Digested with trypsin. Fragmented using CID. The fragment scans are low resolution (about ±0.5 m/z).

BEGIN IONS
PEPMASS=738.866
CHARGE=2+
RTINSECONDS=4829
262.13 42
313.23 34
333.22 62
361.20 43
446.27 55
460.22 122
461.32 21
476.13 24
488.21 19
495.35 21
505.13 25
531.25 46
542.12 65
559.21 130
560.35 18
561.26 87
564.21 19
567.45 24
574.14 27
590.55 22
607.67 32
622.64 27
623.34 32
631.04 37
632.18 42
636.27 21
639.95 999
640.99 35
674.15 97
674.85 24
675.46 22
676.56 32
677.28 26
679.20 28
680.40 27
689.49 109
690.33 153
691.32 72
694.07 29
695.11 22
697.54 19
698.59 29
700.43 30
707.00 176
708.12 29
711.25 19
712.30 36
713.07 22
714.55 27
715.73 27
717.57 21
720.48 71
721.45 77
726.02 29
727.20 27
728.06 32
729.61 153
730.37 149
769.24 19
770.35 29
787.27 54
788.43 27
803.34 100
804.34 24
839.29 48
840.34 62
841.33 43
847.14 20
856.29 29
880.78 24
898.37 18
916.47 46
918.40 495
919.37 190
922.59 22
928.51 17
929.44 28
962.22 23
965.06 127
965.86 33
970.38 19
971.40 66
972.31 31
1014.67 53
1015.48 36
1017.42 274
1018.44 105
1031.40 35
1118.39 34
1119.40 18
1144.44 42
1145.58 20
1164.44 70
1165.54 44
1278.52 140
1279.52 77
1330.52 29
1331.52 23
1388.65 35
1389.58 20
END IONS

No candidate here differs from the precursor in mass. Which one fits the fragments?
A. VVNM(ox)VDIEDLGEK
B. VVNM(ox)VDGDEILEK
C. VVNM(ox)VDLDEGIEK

A, VVNM(ox)VDIEDLGEK.

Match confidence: high
Ions assigned: 639.95 [y11++] | 918.40 [y8] | 1017.42 [y9] | 919.37 [y8 isotope] | 729.61 [parent-H2O++] | 690.33 [y6] | 1278.52 [y11] | 559.21 [b5] | 460.22 [b4] | 689.49 [y12++] | 1018.44 [y9 isotope] | 803.34 [y7] | 674.15 [b6] | 561.26 [y5] | 1279.52 [y11 isotope] | 691.32 [y6 isotope] | 1164.44 [y10] | 542.12 [b5-NH3] | 333.22 [y3] | 446.27 [y4] | 787.27 [b7] | 916.47 [b8] | 531.25 [a5] | 1165.54 [y10 isotope] | 1144.44 [b10] | 1031.40 [b9] | 313.23 [b3] | 770.35 [b7-NH3] | 1330.52 [b12] | 788.43 [b7 isotope] | 804.34 [y7 isotope] | 1331.52 [b12 isotope] | 461.32 [b4 isotope] | 1145.58 [b10 isotope] | 898.37 [b8-H2O] | 560.35 [b5 isotope]